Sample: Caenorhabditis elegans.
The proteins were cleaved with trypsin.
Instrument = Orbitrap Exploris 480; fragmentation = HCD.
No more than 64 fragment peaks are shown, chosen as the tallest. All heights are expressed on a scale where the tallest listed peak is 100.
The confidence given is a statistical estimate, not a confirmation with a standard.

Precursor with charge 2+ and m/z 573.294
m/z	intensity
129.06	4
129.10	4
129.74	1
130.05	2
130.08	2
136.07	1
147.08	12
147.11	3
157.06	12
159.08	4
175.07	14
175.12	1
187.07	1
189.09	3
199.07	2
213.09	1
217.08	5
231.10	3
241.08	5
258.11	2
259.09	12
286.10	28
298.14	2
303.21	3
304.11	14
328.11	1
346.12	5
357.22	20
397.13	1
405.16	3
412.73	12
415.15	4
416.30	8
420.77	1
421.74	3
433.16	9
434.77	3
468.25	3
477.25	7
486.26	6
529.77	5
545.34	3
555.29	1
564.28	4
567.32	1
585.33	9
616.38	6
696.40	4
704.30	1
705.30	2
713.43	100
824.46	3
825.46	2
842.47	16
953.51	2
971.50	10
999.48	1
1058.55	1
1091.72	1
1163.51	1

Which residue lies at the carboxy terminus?
Lysine, K.

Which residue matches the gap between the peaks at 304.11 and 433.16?
Here the gap is 129.05, a match for glutamate (E) with its residue mass of 129.04.

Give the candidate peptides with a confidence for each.
SSEEPAELRK
Confidence in the match: near certain
Could also be: n/a

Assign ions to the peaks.
y1-H2O 129.10 | y1-NH3 130.08 | a2 147.08 | y1 147.11 | b2-H2O 157.06 | b2 175.07 | int SE-CO 189.09 | int SE-H2O 199.07 | int SE 217.08 | int EE-CO 231.10 | int EE-H2O 241.08 | int EE 259.09 | b3-H2O 286.10 | int EPA 298.14 | y2 303.21 | b3 304.11 | int SEE-H2O 328.11 | int SEE 346.12 | y6^2+ 357.22 | a4 405.16 | y7-H2O^2+ 412.73 | b4-H2O 415.15 | y3 416.30 | y7^2+ 421.74 | b4 433.16 | y8-H2O^2+ 477.25 | y8^2+ 486.26 | y9^2+ 529.77 | y4 545.34 | prec-H2O^2+ 564.28 | int PAELR 567.32 | y5 616.38 | y6-NH3 696.40 | y6 713.43 | y7-H2O 824.46 | y7 842.47 | y8-H2O 953.51 | y8 971.50 | b9 999.48 | y9 1058.55

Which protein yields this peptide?
DnaJ homolog subfamily C member 2 (dnj-11, Q94216), residues 63 to 72.